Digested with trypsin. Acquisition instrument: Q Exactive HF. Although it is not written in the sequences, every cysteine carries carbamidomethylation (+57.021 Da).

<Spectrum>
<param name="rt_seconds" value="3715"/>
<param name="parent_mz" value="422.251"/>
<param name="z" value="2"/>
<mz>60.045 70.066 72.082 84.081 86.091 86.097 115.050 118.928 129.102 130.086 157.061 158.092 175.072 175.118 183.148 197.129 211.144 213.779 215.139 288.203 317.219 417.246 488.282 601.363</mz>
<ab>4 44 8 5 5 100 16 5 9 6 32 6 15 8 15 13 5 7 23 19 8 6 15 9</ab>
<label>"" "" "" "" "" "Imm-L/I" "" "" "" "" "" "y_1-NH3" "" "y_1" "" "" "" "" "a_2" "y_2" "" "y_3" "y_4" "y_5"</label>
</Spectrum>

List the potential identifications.
1. ELLAELR, probability 99%